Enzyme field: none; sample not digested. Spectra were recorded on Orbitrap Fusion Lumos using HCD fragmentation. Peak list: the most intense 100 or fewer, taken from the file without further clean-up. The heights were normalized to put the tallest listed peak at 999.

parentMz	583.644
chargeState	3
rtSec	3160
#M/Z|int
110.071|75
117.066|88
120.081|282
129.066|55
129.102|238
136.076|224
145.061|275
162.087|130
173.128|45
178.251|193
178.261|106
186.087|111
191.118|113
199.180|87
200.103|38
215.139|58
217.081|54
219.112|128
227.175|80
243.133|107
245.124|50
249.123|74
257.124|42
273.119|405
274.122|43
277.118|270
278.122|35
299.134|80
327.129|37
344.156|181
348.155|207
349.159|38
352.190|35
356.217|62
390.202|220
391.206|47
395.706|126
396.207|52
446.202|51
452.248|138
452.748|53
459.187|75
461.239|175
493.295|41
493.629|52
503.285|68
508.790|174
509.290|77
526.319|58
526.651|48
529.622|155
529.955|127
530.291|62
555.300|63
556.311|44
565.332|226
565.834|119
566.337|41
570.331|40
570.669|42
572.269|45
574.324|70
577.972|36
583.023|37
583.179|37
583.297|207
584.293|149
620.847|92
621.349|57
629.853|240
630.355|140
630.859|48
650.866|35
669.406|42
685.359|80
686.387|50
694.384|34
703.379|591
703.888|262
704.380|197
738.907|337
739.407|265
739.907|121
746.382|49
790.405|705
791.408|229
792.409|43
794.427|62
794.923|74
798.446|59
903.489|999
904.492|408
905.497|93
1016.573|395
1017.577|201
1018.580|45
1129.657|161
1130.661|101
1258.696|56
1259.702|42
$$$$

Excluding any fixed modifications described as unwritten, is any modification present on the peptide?
No modifications to list.

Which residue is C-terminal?
Serine (S).

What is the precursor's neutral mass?
The m/z less the proton mass (1.00728), all multiplied by 3, is 1747.910 Da.

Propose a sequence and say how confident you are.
{"SGQAFELILSPRSKES": 0.99}

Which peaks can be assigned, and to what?
117.066 is a2; 120.081 is imm(F); 145.061 is b2; 186.087 is internal-GQ; 191.118 is internal-AF-CO; 199.180 is internal-LI-CO; 200.103 is internal-QA; 215.139 is internal-EL-CO; 217.081 is y2-H2O; 219.112 is internal-AF; 227.175 is internal-LI; 243.133 is internal-EL; 245.124 is a3; 249.123 is internal-FE-CO; 257.124 is internal-GQA; 273.119 is b3; 274.122 is b3 13C; 277.118 is internal-FE; 278.122 is internal-FE 13C; 327.129 is b4-NH3; 344.156 is b4; 348.155 is internal-AFE; 349.159 is internal-AFE 13C; 352.190 is y6^2; 356.217 is internal-ELI; 390.202 is internal-FEL; 391.206 is internal-FEL 13C; 395.706 is y7^2; 396.207 is y7^2 13C; 452.248 is y8^2; 452.748 is y8^2 13C; 461.239 is internal-AFEL; 503.285 is internal-FELI; 508.790 is y9^2; 509.290 is y9^2 13C; 565.332 is y10^2; 565.834 is y10^2 13C; 566.337 is y10^2 13C2; 620.847 is y11-H2O^2; 621.349 is y11-H2O^2 13C; 629.853 is y11^2; 630.355 is y11^2 13C; 630.859 is y11^2 13C2; 685.359 is y6-H2O; 694.384 is y12-H2O^2; 703.379 is y6; 704.380 is y6 13C; 738.907 is y13^2; 739.407 is y13^2 13C; 739.907 is y13^2 13C2; 790.405 is y7; 791.408 is y7 13C; 792.409 is y7 13C2; 794.427 is y14-NH3^2; 794.923 is y14-NH3^2 13C; 903.489 is y8; 904.492 is y8 13C; 905.497 is y8 13C2; 1016.573 is y9; 1017.577 is y9 13C; 1018.580 is y9 13C2; 1129.657 is y10; 1130.661 is y10 13C; 1258.696 is y11; 1259.702 is y11 13C

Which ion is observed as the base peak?
You are looking at y8 at m/z 903.489, which corresponds to the last 8 residues (LSPRSKES), charge 1+.